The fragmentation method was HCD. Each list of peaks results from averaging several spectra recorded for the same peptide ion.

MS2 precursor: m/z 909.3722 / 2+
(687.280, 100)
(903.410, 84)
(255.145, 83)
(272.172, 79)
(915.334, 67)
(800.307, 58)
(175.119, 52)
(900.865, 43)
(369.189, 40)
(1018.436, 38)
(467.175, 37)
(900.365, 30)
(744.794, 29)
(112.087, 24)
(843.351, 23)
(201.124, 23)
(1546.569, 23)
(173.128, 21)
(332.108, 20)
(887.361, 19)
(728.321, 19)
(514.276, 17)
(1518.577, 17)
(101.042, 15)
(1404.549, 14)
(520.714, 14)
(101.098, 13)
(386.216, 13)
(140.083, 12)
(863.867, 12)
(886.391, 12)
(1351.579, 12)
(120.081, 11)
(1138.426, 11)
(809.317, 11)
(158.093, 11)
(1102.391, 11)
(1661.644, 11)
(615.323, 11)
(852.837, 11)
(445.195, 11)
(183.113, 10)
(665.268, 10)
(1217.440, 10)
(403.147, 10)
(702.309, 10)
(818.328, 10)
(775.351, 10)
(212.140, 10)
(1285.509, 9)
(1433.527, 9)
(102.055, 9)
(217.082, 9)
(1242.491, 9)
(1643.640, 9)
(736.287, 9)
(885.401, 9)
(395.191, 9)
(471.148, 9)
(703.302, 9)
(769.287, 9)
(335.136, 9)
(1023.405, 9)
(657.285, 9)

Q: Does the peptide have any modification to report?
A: Yes. Mods: a sodium ion in place of a proton on D4 and carbamidomethylation on C10.

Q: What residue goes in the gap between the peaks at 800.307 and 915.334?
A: With a residue mass of 115.027, aspartate (D) matches the gap of 115.027.

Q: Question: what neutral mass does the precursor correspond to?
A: With 1.00728 as the proton mass, (m/z − 1.00728) × 2 = 1816.730 Da.

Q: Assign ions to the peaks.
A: 175.119 (y1 +R), 272.172 (y2 +P), 386.216 (y3 +N), 514.276 (y5 +GA), 615.323 (y6 +T), 775.351 (y7 +C[+57.0215]), 903.410 (y8 +Q), 1018.436 (y9 +D), 1351.579 (y12 +AFD), 744.794 (y13++ +D[+21.9819]), 809.317 (y14++ +E), 852.837 (y15++ +S), 201.124 (b2 +LS), 467.175 (b4 +ED[+21.9819]), 800.307 (b7 +AFD), 915.334 (b8 +D), 1546.569 (b14), 1643.640 (b15 +P), 158.093 (y1-NH3), 255.145 (y2-NH3), 369.189 (y3-NH3), 885.401 (y8-H2O), 886.391 (y8-NH3), 736.287 (y13-NH3++), 183.113 (b2-H2O), 173.128 (a2), 1518.577 (a14), 900.365 (prec-H2O++), 900.865 (prec-NH3++), 217.082 (internal SE), 471.148 (internal D[+21.9819]AFD), 102.055 (imm(E)), 112.087 (imm(R-NH3)), 120.081 (imm(F))

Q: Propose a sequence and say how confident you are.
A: {"LSEDAFDDQC[+57.0215]TGANPR with a sodium ion in place of a proton (+21.982 Da) (unlocalised)": "99%"}

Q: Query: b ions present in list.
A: b2, b4, b7, b8, b14 and b15.

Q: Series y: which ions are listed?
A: y1, y2, y3, y5, y6, y7, y8, y9, y12, y13, y14 and y15.